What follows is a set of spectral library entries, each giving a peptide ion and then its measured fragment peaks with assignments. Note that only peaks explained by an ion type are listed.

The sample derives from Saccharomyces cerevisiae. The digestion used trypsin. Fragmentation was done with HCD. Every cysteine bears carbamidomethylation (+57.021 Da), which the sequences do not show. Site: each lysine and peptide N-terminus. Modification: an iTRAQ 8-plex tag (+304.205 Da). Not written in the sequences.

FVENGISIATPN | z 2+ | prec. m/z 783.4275
133.061 6 y1
213.087 17 y2-NH3
230.113 100 y2
305.214 22 intact tag
331.161 11 y3
424.289 7 a1
452.283 47 b1
551.352 40 b2
680.393 28 b3
794.438 20 b4
833.448 8 b5-H2O
851.458 65 b5
936.542 7 a6
964.542 12 b6
1023.573 5 a7
1033.563 29 b7-H2O
1051.573 12 b7
Est. probability: 0.99

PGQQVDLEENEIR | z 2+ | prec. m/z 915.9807
158.092 6 y1-NH3
175.119 36 y1
243.134 10 internal LE
244.093 12 internal EN
271.176 10 y2-NH3
288.203 56 y2
305.214 21 intact tag
343.161 7 internal QVD
373.134 6 internal EEN
374.272 6 a1
459.289 13 b2
514.262 11 y4-NH3
531.289 34 y4
559.353 7 a3
587.347 20 b3
660.331 36 y5
687.411 8 a4
715.405 16 b4
789.373 7 y6
902.457 100 y7
929.500 19 b6
1017.483 15 y8
1116.552 7 y9
1117.551 8 y9 M+1
1226.596 7 y10-H2O
1244.613 9 y10
1412.676 5 y12-NH3
Est. probability: 0.99

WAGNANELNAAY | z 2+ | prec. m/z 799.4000
136.075 10 imm. Y
158.092 8 internal NA-CO
172.071 9 internal GN
182.081 25 y1
186.087 30 internal NA
216.098 8 internal NE-CO
226.082 15 internal NE-H2O
228.134 12 internal LN
243.109 11 internal AGN
244.092 18 internal NE
253.118 6 y2
257.124 8 internal NAA
299.171 10 internal LNA
305.214 19 intact tag
315.129 6 internal ANE
339.167 6 internal NEL-H2O
357.177 5 internal NEL
463.298 22 a1
491.293 57 b1
562.330 68 b2
619.352 50 b3
705.400 11 a4
733.395 100 b4
776.436 13 a5
804.432 62 b5
890.481 5 a6
918.474 36 b6
1019.523 13 a7
1030.490 8 b7-NH3
1047.517 38 b7
Est. probability: 0.99

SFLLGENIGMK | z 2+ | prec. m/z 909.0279
261.160 7 internal FL
301.113 7 internal GEN
305.214 37 intact tag
364.251 17 a1
392.246 61 b1
414.197 9 internal LGEN
451.320 47 y1
511.320 37 a2
521.304 16 b2-H2O
539.315 84 b2
582.361 19 y2
624.404 37 a3
639.382 55 y3
652.399 100 b3
737.489 9 a4
752.466 21 y4
765.482 44 b4
822.505 22 b5
866.507 15 y5
923.552 9 a6
951.545 25 b6
995.551 4 y6
1037.591 5 a7
1052.573 21 y7
1065.589 39 b7
1150.678 7 a8
1165.656 6 y8
1178.674 13 b8
1235.692 5 b9
1278.738 4 y9
Est. probability: 0.99